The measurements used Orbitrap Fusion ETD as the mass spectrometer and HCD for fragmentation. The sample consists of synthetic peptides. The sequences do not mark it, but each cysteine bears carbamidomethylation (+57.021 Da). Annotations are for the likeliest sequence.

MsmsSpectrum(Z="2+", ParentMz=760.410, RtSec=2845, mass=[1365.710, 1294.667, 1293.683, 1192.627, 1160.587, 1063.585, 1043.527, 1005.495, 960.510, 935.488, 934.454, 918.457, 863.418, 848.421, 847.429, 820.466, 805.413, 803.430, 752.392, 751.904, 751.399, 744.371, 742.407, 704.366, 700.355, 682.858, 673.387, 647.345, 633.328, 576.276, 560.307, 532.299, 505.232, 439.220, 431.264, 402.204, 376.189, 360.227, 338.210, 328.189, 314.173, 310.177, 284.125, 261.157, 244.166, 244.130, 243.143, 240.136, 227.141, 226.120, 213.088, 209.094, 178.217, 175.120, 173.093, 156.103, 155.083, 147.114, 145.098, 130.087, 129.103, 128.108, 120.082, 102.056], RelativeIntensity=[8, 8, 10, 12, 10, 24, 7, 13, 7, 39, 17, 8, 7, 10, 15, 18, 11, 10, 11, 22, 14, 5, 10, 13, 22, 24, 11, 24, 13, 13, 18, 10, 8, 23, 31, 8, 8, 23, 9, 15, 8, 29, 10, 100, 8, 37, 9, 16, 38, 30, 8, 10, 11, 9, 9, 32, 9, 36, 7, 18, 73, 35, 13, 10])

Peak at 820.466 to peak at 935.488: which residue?
With a residue mass of 115.027, aspartate (D) matches the gap of 115.022.

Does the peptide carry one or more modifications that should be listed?
Yes, the peptide has acetylation on the N-terminus.

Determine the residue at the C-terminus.
The residue is lysine (K).

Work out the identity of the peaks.
- 147.114: y1 +K
- 261.157: y2 +N
- 360.227: y3 +V
- 431.264: y4 +A
- 560.307: y5 +E
- 673.387: y6 +L
- 820.466: y7 +F
- 935.488: y8 +D
- 1063.585: y9 +K
- 532.299: y9++
- 1192.627: y10 +E
- 1293.683: y11 +T
- 647.345: y11++
- 682.858: y12++ +A
- 156.103: b1 +[Acetyl]-I
- 227.141: b2 +A
- 328.189: b3 +T
- 700.355: b6 +EKD
- 847.429: b7 +F
- 960.510: b8 +L
- 1160.587: b10 +EA
- 129.103: y1-H2O
- 130.087: y1-NH3
- 243.143: y2-H2O
- 244.130: y2-NH3
- 803.430: y7-NH3
- 918.457: y8-NH3
- 310.177: b3-H2O
- 439.220: b4-H2O
- 128.108: a1
- 751.399: prec-H2O++
- 145.098: int. AT-CO
- 155.083: int. AT-H2O
- 173.093: int. AT
- 314.173: int. LEA
- 376.189: int. DFL
- 505.232: int. DFLE
- 102.056: immonium E
- 120.082: immonium F
- 751.904: prec-H2O++ isotope
- 848.421: b7 isotope
- 1294.667: y11 isotope

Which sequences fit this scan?
[Acetyl]-IATEKDFLEAVNK
Estimated probability: 90%

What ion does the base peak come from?
The peak at m/z 261.157 is assigned to y2, which represents the last 2 residues (NK), charge 1+.